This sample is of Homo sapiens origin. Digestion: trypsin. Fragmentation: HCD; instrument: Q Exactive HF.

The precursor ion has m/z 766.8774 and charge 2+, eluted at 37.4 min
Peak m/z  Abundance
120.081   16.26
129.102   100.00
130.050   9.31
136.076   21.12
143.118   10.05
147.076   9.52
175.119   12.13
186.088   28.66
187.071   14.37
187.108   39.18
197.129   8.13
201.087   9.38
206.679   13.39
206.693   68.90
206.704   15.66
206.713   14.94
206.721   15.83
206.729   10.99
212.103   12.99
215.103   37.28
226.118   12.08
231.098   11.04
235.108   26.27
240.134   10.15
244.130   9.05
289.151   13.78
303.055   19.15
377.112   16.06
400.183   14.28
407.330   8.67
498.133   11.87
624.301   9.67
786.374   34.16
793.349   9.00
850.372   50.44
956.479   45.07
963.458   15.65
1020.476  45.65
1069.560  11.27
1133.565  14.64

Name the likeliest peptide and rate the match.
DVGQLGLGENVM(+15.99)ER 99%

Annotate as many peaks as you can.
175.119 y(1), 187.108 a(2), 215.103 b(2), 244.130 a(3), 400.183 b(4), 786.374 y(7)-CH4SO, 793.349 y(6), 850.372 y(7), 956.479 y(9)-CH4SO, 963.458 y(8), 1020.476 y(9), 1069.560 y(10)-CH4SO, 1133.565 y(10)

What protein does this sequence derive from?
Regulator of chromosome condensation (RCC1, P18754), residues 44 to 57.

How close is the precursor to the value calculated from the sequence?
Theoretical m/z = 766.8723, thus error = +6.6 ppm.